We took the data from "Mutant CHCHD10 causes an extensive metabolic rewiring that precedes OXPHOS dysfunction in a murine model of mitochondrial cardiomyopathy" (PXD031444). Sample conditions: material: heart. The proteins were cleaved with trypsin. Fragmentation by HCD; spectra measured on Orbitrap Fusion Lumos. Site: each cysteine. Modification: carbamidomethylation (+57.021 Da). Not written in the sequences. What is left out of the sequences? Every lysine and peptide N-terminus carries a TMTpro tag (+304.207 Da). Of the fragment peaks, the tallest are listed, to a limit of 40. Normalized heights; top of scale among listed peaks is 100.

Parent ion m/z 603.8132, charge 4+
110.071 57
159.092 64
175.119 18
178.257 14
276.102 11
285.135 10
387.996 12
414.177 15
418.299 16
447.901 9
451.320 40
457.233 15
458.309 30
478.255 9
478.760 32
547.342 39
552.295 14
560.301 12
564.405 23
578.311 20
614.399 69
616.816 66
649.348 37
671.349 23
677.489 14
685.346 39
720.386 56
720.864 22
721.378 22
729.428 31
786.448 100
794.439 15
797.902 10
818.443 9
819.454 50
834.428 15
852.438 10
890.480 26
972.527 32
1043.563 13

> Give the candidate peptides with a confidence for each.
1. DGTAAVHFEHAWGDGVAVLR, high

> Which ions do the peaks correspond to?
110.071 is imm(H) | 159.092 is imm(W) | 175.119 is y1 | 285.135 is HF internal | 414.177 is HFE internal | 457.233 is b10 3+ | 458.309 is y4 | 478.255 is y9-NH3 2+ | 478.760 is b7 2+ | 552.295 is b8 2+ | 560.301 is b3-H2O | 578.311 is b3 | 614.399 is y6 | 616.816 is b9 2+ | 649.348 is b4 | 685.346 is b10 2+ | 720.386 is b5 | 720.864 is b11 2+ | 729.428 is y7 | 786.448 is y8 | 819.454 is b6 | 972.527 is y9 | 1043.563 is y10

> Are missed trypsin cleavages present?
Missed cleavages: none.